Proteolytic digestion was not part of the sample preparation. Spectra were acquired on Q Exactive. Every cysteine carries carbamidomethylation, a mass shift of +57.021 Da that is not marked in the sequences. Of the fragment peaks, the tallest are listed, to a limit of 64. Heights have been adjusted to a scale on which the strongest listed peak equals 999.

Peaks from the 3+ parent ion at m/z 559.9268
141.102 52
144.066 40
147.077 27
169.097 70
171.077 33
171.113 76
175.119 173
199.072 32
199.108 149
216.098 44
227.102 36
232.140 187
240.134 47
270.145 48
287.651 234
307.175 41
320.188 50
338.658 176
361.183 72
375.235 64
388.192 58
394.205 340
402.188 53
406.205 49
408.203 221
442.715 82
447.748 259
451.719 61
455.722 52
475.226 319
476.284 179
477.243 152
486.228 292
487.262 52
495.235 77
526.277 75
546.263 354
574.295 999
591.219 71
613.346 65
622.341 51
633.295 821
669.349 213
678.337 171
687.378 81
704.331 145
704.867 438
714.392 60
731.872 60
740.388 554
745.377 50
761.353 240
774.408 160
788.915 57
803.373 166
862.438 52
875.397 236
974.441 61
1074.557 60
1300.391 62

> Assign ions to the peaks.
y1 +R = 175.119; y2 +G = 232.140; y3 +E = 361.183; y4 +N = 475.226; y5 +A = 546.263; y6 +S = 633.295; y7 +A = 704.331; y8 +G = 761.353; y9 +N = 875.397; b5 = 591.219; b7 +LV = 803.373; b7^2 = 402.188; b9 +NG = 974.441; GAS internal = 216.098

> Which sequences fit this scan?
DGDM[Oxidation]RLVNGASANEGR
How sure: 99%

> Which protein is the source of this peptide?
Galectin-3-binding protein (Lgals3bp, Q07797, Mus musculus), residues 21 to 36.

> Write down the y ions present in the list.
y1, y2, y3, y4, y5, y6, y7, y8 and y9.

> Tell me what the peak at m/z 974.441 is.
m/z 974.441 is identified as b9, representing the first 9 residues (DGDMRLVNG), charge 1+.

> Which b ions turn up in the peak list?
b5, b7 and b9.